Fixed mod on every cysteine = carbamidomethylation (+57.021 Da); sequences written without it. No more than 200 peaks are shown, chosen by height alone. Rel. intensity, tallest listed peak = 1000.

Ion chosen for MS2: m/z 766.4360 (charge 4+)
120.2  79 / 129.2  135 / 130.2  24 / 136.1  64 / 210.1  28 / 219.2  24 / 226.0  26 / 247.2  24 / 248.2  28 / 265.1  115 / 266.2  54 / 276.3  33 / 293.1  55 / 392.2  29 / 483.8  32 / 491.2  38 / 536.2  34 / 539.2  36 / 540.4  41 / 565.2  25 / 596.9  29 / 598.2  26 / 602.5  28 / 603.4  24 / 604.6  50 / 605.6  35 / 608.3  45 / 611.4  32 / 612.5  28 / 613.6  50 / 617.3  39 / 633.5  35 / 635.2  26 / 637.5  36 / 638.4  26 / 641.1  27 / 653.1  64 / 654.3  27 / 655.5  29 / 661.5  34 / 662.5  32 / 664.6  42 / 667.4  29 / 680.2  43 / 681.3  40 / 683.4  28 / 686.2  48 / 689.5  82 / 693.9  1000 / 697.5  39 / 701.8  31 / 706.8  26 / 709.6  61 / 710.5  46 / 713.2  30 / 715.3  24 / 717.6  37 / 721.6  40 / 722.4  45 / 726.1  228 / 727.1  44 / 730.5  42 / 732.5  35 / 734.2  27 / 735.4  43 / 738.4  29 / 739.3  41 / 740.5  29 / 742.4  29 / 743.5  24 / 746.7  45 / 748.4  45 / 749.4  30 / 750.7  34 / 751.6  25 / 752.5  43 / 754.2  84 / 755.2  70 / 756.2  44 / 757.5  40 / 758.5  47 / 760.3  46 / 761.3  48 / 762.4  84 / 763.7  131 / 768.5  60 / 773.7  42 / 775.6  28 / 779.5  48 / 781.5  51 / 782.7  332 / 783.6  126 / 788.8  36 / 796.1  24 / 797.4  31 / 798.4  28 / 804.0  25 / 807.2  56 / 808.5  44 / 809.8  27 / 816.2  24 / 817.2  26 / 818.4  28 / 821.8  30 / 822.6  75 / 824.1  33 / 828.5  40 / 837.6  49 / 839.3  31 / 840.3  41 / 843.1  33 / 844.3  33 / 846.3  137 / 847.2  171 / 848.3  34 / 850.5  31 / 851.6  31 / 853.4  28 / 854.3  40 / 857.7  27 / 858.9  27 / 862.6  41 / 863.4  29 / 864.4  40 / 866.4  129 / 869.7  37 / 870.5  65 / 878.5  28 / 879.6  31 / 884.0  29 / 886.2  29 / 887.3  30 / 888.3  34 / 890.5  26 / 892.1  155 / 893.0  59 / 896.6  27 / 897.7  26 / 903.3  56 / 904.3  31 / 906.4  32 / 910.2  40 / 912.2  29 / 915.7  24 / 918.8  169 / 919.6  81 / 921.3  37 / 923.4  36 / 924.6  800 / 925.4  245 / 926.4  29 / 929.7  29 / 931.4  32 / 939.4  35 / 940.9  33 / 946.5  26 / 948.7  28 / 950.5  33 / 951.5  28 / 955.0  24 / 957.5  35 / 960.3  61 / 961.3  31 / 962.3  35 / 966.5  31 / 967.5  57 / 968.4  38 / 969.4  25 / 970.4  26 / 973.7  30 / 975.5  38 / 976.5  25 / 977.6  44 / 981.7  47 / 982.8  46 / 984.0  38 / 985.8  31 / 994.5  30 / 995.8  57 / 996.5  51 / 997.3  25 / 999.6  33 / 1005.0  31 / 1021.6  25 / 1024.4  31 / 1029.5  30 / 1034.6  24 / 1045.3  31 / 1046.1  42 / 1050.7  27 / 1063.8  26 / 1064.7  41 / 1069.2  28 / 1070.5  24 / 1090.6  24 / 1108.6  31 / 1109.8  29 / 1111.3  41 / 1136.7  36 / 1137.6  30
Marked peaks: [(265.1, "a2"), (293.1, "b2"), (726.1, "y14 2+"), (782.7, "y15 2+"), (846.3, "y16 2+"), (892.1, "y25 3+"), (924.6, "y26 3+")]
ID: YEPPFRGLLANLKLGERPPALLGSQGLR
Est. probability: 99%
Runners-up: none in contention
Modified residues: none
Theoretical neutral mass: 3061.7189 Da
From protein: Neurexin-2 (NRXN2, Q9P2S2)
Protein positions: 171-198
Observed mass: 3061.715 Da
Order not shown by the fragments: Y1-E2, P4-L12, G15-R28

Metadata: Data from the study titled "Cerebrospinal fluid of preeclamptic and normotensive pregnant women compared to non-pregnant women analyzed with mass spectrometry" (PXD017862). Source organism: Homo sapiens. Recorded for this sample: material: cerebrospinal fluid; clinical group: preeclampsia. Protease: trypsin. Which instrument? Orbitrap Fusion Lumos. Low-resolution MS/MS; allow 0.5 m/z on fragment masses.